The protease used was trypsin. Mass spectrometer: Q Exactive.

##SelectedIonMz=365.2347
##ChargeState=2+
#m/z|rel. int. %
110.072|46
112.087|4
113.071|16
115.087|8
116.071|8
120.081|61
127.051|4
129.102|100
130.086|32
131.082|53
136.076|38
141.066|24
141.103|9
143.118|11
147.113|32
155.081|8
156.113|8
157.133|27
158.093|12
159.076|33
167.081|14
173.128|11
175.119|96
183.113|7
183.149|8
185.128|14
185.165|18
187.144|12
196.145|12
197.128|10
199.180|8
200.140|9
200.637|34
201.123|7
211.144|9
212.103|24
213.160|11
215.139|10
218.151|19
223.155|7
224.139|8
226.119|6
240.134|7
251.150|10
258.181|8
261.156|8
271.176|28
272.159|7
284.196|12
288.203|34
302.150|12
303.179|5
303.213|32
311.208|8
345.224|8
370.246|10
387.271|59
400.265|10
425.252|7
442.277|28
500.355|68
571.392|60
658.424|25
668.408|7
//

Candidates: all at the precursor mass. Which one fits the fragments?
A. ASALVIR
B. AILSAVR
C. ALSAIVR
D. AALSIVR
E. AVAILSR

ASALVIR, candidate A.

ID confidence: high, 99%
Peak assignments:
m/z 112.09: R-NH3 immonium
m/z 131.08: a2+
m/z 141.07: b2-H2O+
m/z 158.09: y1-NH3+
m/z 159.08: b2+
m/z 175.12: y1+
m/z 212.10: b3-H2O+
m/z 271.18: y2-NH3+
m/z 272.16: internal-SAL
m/z 284.20: internal-ALV
m/z 288.20: y2+
m/z 370.25: y3-NH3+
m/z 387.27: y3+
m/z 500.36: y4+
m/z 571.39: y5+
m/z 658.42: y6+